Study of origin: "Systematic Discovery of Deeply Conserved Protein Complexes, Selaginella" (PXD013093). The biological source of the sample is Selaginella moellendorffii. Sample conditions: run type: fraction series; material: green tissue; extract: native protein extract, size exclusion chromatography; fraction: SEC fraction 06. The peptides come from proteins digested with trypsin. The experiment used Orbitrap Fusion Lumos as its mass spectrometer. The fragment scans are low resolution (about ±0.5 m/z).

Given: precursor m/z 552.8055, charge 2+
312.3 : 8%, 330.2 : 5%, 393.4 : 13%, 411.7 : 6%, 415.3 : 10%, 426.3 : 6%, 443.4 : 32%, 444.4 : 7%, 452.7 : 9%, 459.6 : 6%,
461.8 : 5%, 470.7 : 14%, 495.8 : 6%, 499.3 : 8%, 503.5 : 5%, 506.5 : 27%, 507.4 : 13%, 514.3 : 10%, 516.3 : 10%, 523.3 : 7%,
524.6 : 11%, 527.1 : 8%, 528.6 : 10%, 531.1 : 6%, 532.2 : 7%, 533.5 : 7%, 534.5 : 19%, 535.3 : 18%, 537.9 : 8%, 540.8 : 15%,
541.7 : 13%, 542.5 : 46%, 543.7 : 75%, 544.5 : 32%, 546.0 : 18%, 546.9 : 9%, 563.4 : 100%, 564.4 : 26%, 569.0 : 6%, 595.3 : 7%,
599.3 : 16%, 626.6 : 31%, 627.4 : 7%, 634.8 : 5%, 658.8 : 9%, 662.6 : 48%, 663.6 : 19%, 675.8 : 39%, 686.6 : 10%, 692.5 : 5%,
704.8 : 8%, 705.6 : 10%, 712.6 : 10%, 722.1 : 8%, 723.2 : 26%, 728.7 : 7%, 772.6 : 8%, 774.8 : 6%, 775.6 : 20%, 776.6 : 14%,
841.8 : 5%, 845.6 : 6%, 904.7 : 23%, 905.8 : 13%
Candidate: VTEIVGLW[+31.9898]R - 90%
PTMs: dioxidation on W8 | Elemental formula: C50H81N13O15 | Monoisotopic mass: 1103.5975 Da | Precursor neutral mass: 1103.596 Da | Stretches of unproven order: W8-R9
Assignments: 312.3 is b3-H2O | 330.2 is b3 | 393.4 is y2 | 443.4 is b4 | 444.4 is b4 iso1 | 503.5 is y8^2 | 506.5 is y3 | 542.5 is b5 | 543.7 is parent-H2O^2 | 563.4 is y4 | 564.4 is y4 iso1 | 662.6 is y5 | 663.6 is y5 iso1 | 712.6 is b7 | 775.6 is y6 | 904.7 is y7 | 905.8 is y7 iso1